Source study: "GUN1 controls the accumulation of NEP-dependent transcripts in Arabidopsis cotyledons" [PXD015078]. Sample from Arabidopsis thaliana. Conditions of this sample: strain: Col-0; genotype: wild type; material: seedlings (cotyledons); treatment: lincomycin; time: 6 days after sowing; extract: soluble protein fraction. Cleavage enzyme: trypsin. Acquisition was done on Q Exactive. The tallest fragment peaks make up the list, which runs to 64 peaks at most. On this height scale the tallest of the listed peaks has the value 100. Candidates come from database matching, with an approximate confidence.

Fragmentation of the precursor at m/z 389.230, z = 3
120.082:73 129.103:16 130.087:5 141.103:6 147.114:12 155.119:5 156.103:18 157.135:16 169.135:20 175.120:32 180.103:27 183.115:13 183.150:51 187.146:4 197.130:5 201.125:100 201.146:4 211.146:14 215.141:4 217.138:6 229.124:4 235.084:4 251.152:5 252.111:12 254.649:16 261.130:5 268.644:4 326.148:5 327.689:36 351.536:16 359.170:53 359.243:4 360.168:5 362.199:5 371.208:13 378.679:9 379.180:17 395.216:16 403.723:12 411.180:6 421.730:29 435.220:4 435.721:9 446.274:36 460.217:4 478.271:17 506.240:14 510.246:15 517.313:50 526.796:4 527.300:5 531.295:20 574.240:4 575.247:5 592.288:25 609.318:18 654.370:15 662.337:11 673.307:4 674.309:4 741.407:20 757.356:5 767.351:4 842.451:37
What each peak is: {"y(1)+ +R": 175.12, "y(3)+ +LA": 359.24, "y(4)+ +S": 446.27, "y(5)+ +A": 517.31, "y(6)+ +H": 654.37, "y(6)++": 327.69, "y(7)+ +S": 741.41, "y(7)++": 371.21, "y(8)+ +T": 842.45, "y(8)++": 421.73, "y(9)++ +I": 478.27, "y(10)++ +P": 526.80, "y(10)+++": 351.54, "b(2)+ +IP": 211.15, "y(7)-H2O++": 362.20, "b(8)-H2O++": 395.22, "a(2)+": 183.15, "int. TSH": 326.15, "y(10)++ isotope": 527.30}
Top hit: IPITSHASLAR (secure)
Modified residues: none; Calculated monoisotopic mass: 1164.6615 Da; Matched intensity: 39%; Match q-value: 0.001; Order not shown by the fragments: L9-A10